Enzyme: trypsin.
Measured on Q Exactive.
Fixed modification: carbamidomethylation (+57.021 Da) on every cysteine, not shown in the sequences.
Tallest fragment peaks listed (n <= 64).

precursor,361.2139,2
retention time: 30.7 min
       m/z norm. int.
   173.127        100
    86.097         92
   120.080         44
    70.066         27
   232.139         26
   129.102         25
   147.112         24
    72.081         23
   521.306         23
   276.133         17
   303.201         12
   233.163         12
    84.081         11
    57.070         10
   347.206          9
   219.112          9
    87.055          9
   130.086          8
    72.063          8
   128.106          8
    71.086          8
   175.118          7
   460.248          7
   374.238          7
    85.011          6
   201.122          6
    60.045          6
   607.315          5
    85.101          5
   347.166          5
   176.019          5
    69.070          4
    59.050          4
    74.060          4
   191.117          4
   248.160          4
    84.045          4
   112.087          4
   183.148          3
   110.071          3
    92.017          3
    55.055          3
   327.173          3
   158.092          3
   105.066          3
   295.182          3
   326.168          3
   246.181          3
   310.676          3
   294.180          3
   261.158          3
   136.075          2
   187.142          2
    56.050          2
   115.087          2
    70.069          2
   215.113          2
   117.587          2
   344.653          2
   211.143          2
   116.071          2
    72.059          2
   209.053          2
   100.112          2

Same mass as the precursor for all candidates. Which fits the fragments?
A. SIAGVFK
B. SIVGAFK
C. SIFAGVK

Pick C, SIFAGVK. Ion types: b and y; matched: 5 for A, 5 for B and 7 for C.

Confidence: 95%
Ion assignments:
60.05 → a1
72.08 → imm. V
84.08 → imm. K-NH3
86.10 → imm. L/I
120.08 → imm. F
129.10 → y1-H2O
130.09 → y1-NH3
147.11 → y1
173.13 → a2
191.12 → internal FA-CO
201.12 → b2
219.11 → internal FA
246.18 → y2
261.16 → y5 2+
276.13 → internal FAG
303.20 → y3
374.24 → y4
521.31 → y5